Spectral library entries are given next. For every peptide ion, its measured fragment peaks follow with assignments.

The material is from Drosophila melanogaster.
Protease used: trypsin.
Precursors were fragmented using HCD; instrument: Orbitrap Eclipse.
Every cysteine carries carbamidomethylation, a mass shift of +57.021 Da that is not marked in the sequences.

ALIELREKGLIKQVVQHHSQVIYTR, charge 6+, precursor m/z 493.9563
<157.134, 358> "a2" | <175.119, 133> "y1"
<185.129, 124> "b2" | <199.181, 72> "int LI-28"
<215.139, 46> | <227.176, 37> "int LI"
<259.141, 43> "y2-17" | <276.168, 139> "y2"
<421.220, 29> "y3-18" | <422.204, 37> "y3-17"
<439.230, 1000> "y3" | <456.289, 34>
<524.808, 38> | <525.058, 47>
<527.330, 27> "int LREK" | <527.554, 34>
<532.058, 32> | <532.311, 33>
<545.823, 42> | <546.074, 37>
<550.079, 52> | <550.330, 34>
<552.315, 263> "y4" | <555.923, 37>
<556.124, 32> | <556.326, 31>
<560.351, 47> | <570.839, 29>
<571.089, 49> | <571.339, 37>
<573.335, 39> | <573.586, 70>
<573.837, 69> | <577.838, 52>
<578.089, 79> | <578.339, 72>
<589.356, 32> | <590.875, 44>
<595.856, 35> | <598.361, 34>
<626.320, 31> "y10-17^2+" | <626.673, 32>
<627.711, 31> | <628.038, 48>
<633.870, 30> | <634.119, 61>
<634.370, 61> | <637.378, 35>
<647.355, 34> | <648.331, 41>
<651.382, 84> "y5" | <654.903, 35>
<656.375, 46> | <659.420, 31>
<660.049, 48> | <661.875, 50>
<662.125, 49> | <662.379, 61>
<665.376, 43> | <666.054, 72>
<666.129, 82> | <666.384, 218>
<666.631, 103> | <671.045, 42>
<671.721, 48> | <682.935, 29> "b12^2+"
<683.435, 33> "b12^2+ isotope" | <684.363, 44> "y11^2+"
<689.414, 35> | <693.738, 27>
<694.403, 30> | <694.651, 27>
<699.409, 57> | <702.736, 84>
<704.435, 43> | <708.740, 131>
<721.423, 32> | <721.757, 48>
<723.380, 33> | <727.428, 78> "b19^3+"
<732.430, 46> | <733.897, 40> "y12^2+"
<741.763, 49> | <746.767, 33>
<761.417, 34> | <764.109, 36>
<764.444, 76> | <770.114, 62> "b20^3+"
<770.449, 116> "b20^3+ isotope" | <779.444, 35> "y6"
<789.417, 39> "y13-17^2+" | <795.437, 27>
<797.927, 32> "y13^2+" | <826.479, 31>
<866.472, 130> "y7" | <886.530, 43>
<939.562, 55> | <978.591, 38> "b17^2+"
<1003.531, 40> "y8" | <1052.645, 34>
Conf.: very strong, 99%

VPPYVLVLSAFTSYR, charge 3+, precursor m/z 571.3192
<141.355, 40> | <143.107, 62>
<143.117, 61> | <147.113, 96>
<149.096, 44> | <150.596, 49>
<150.606, 76> | <150.626, 137>
<150.635, 65> | <150.673, 45>
<150.681, 37> | <155.070, 41>
<157.133, 53> | <159.076, 73> "int SA"
<161.842, 47> | <169.133, 208> "a2"
<171.137, 153> | <173.128, 153> "int LS-28"
<175.119, 168> "y1" | <176.430, 53>
<177.112, 157> | <183.113, 59> "int LS-18"
<185.129, 54> | <185.164, 75> "int VL-28"
<185.927, 42> | <191.118, 65>
<197.092, 49> | <197.128, 141> "b2"
<199.180, 112> | <201.123, 72> "int LS"
<213.159, 76> "int VL" | <223.107, 66>
<223.144, 107> | <226.118, 99>
<227.175, 123> | <227.200, 524>
<233.128, 85> "int PY-28" | <242.149, 49>
<254.151, 61> | <256.165, 65>
<261.124, 84> "int PY" | <261.156, 101>
<262.174, 56> | <282.182, 77>
<337.168, 82> "y5^2+" | <338.181, 61> "y2"
<358.177, 69> "int PPY" | <360.191, 106> "int PYV"
<362.203, 224> | <388.242, 58>
<393.247, 61> | <401.333, 61>
<425.214, 292> "y3" | <429.249, 148> "a4"
<435.775, 55> | <457.245, 224> "b4"
<473.275, 76> "int PYVL" | <475.288, 161> "int YVLV"
<512.281, 54> | <517.683, 71>
<526.262, 711> "y4" | <543.337, 56>
<556.312, 175> "b5" | <572.922, 51>
<588.370, 206> | <641.403, 73> "a6"
<659.407, 242> | <660.401, 69>
<669.396, 938> "b6" | <673.329, 1000> "y5"
<691.390, 93> | <730.445, 385>
<744.366, 463> "y6" | <768.464, 780> "b7"
<782.481, 168> | <783.495, 81>
<813.383, 136> "y7-18" | <831.397, 971> "y7"
<852.529, 203> | <870.543, 235>
<881.544, 139> "b8" | <944.481, 202> "y8"
<950.567, 92> "b9-18" | <1043.547, 66> "y9"
<1328.989, 72> | <1520.812, 56>
Conf.: very strong, 99%

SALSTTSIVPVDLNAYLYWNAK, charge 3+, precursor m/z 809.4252
<159.076, 203> "b2" | <159.092, 898> "Imm-W"
<169.097, 198> | <169.133, 386>
<173.128, 387> | <175.119, 335>
<181.097, 251> | <183.112, 269>
<183.149, 252> | <185.128, 217>
<185.165, 181> | <186.087, 157>
<186.124, 152> | <187.144, 193>
<197.128, 372> | <199.180, 214>
<200.139, 188> "y2-18" | <201.123, 461> "y2-17"
<207.113, 492> | <209.129, 220>
<211.144, 233> | <213.160, 188>
<215.139, 315> | <226.119, 219>
<227.139, 186> | <227.175, 152>
<228.134, 416> | <235.107, 338>
<240.134, 180> | <242.150, 300>
<243.134, 208> | <244.165, 173> "a3"
<249.159, 191> | <254.150, 160> "b3-18"
<258.145, 209> | <272.161, 261> "b3"
<283.141, 183> | <284.124, 160>
<284.162, 250> | <312.155, 711> "int PVD"
<315.167, 200> "y3-17" | <332.193, 253> "y3"
<349.200, 373> | <351.252, 536>
<355.198, 183> | <359.194, 171> "b4"
<411.286, 416> | <440.251, 175>
<489.321, 706> | <518.272, 469> "y4"
<531.341, 403> | <539.284, 281> "int PVDLN"
<549.346, 510> | <604.323, 152>
<609.231, 157> | <610.317, 251> "int PVDLNA"
<612.301, 161> | <626.256, 264>
<632.337, 194> | <632.838, 337>
<642.382, 545> | <681.334, 897> "y5"
<691.353, 237> | <707.366, 149>
<711.362, 165> | <717.385, 209>
<725.380, 175> | <743.391, 285> "b8-18"
<745.900, 346> | <746.403, 610>
<749.350, 348> | <753.385, 150>
<783.900, 301> "y13^2+" | <789.449, 245>
<794.419, 626> "y6" | <824.454, 152>
<830.450, 155> | <842.458, 174> "b9-18"
<861.454, 173> | <875.448, 161>
<875.945, 308> | <890.493, 192>
<935.504, 160> | <953.501, 166>
<957.481, 1000> "y7" | <977.532, 293>
<978.529, 311> | <980.552, 186>
<1028.519, 501> "y8" | <1078.579, 411>
<1142.559, 499> "y9" | <1179.097, 192>
<1229.611, 176> | <1255.640, 202> "y10"
<1263.674, 153> | <1264.664, 155>
<1353.641, 182> "y11-17" | <1370.668, 256> "y11"
<1549.758, 183> "y13-17" | <1566.796, 367> "y13"
Conf.: very strong, 99%